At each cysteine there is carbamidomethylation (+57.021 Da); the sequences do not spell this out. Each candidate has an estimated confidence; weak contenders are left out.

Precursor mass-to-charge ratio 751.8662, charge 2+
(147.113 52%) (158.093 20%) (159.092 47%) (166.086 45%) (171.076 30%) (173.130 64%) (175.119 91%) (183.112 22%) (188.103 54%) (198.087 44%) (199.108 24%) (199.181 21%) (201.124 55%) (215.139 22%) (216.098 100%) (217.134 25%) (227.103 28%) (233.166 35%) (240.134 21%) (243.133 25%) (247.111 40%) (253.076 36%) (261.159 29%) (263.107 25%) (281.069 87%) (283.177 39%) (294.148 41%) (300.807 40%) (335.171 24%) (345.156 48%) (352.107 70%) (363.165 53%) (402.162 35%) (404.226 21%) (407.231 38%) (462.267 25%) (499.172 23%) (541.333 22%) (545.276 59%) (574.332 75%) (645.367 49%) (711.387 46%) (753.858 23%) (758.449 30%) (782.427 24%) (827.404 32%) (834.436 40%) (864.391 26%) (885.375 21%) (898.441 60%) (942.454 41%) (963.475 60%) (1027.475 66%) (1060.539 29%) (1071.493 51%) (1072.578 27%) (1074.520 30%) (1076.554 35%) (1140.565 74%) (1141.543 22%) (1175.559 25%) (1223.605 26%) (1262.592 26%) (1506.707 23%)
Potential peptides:
1) NTFLEASM(ox)SVIM(ox)K | 99%
Mods: oxidation on M8 and oxidation on M12
Formula: C64H107N15O22S2
Error: +1.5 ppm
Matched intensity: 31%
Bonds covered: 8 of 12
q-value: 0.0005
Source protein: All-trans-retinol 13,14-reductase (Retsat, A0ABK0LTG2)
Observed mass: 1501.718 Da
Residues whose order the peaks leave open: N1-T2, S7-V10
Peaks accounted for: 216.098 = b2+ | 1140.565 = y10+ | 1027.475 = y9+ | 898.441 = y8+ | 963.475 = y9-CH4SO+ | 188.103 = a2+ | 363.165 = b3+ | 147.113 = y1+ | 345.156 = b3-H2O+ | 198.087 = b2-H2O+ | 294.148 = y2+ | 834.436 = y8-CH4SO+ | 407.231 = y3+ | 827.404 = y7+ | 335.171 = a3+

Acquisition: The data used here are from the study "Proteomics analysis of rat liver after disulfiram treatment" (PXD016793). This one is from Rattus norvegicus. The proteins had been digested by trypsin. The peptide ions were fragmented by HCD; the mass spectrometer was Q Exactive.